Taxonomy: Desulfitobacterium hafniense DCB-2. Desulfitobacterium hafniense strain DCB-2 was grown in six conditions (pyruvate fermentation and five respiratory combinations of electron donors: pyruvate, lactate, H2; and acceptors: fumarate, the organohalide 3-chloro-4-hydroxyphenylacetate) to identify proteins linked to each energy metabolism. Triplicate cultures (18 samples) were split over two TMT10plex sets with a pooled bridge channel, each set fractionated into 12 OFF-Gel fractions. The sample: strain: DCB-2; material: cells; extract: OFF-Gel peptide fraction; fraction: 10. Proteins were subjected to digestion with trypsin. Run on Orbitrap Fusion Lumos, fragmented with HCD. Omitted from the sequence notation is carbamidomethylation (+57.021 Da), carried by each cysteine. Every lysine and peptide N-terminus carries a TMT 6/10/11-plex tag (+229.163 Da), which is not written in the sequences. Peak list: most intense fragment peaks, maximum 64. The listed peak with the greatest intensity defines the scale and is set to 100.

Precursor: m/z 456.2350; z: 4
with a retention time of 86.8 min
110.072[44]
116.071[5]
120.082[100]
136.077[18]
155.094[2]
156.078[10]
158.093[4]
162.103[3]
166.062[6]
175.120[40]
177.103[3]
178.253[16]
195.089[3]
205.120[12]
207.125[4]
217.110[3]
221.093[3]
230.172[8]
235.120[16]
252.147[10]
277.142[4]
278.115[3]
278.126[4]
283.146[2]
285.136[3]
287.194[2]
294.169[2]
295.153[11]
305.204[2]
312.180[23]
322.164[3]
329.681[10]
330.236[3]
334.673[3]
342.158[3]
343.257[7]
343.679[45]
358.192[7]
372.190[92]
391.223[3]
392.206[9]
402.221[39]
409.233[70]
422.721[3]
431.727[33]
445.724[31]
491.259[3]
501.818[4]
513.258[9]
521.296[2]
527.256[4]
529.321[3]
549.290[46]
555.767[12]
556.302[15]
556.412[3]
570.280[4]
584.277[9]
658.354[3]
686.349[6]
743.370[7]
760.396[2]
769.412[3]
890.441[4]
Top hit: GDFHGFYGGVFPHR, probability 99%
Modifications: only the fixed ones
Calculated monoisotopic mass: 1820.8950 Da
Intensity explained: 81%
Cleavages seen: 13 of 13
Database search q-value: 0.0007
Neutral mass: 1820.911 Da
Assigned peaks: Imm-H at 110.072 | Imm-F at 120.082 | Imm-Y at 136.077 | y1-NH3 at 158.093 | y1 at 175.120 | HG internal at 195.089 | y3^2+ at 205.120 | PH-CO internal at 207.125 | YG internal at 221.093 | cleaved tag at 230.172 | PH internal at 235.120 | YGG internal at 278.115 | FH internal at 285.136 | b1 at 287.194 | y2-H2O at 294.169 | y2-NH3 at 295.153 | y2 at 312.180 | b4-H2O^2+ at 334.673 | FHG internal at 342.158 | b4^2+ at 343.679 | b5^2+ at 372.190 | y3-H2O at 391.223 | y3-NH3 at 392.206 | b2 at 402.221 | y3 at 409.233 | b6^2+ at 445.724 | a3 at 521.296 | b7^2+ at 527.256 | b3 at 549.290 | b8^2+ at 555.767 | y4 at 556.302 | b9^2+ at 584.277 | a4 at 658.354 | b4 at 686.349 | b5 at 743.370 | y7 at 769.412 | b6 at 890.441